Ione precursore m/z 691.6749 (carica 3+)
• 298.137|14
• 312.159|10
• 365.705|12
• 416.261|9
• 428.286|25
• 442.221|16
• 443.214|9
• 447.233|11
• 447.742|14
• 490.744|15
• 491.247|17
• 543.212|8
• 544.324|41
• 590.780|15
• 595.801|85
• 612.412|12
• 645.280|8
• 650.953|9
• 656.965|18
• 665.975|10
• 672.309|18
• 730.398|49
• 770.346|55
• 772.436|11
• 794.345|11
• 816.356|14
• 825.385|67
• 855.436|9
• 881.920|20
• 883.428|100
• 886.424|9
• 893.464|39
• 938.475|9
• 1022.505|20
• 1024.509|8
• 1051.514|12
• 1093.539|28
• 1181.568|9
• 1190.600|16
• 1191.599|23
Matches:
  ARPDQSDLPAEYWQIQR: 99%
PTMs: none; Theoretical neutral mass: 2072.0076 Da; Intensity explained: 66%
Labelled peaks: {"y5++": 365.705, "y3": 416.261, "b8++": 442.221, "y6++": 447.233, "b9++": 490.744, "b9++ iso1": 491.247, "y4": 544.324, "b11++": 590.780, "y9++": 595.801, "b12++": 672.309, "y5": 730.398, "b7": 770.346, "a8": 855.436, "b8": 883.428, "y6": 893.464, "y7": 1022.505, "b10": 1051.514, "y8": 1093.539, "y9": 1190.600, "y9 iso1": 1191.599}

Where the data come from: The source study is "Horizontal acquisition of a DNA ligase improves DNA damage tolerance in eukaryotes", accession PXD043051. Sample species: Adineta vaga. The sample: material: whole animal soluble protein extract. The peptides result from digestion with trypsin. What were the spectra measured on? timsTOF Pro.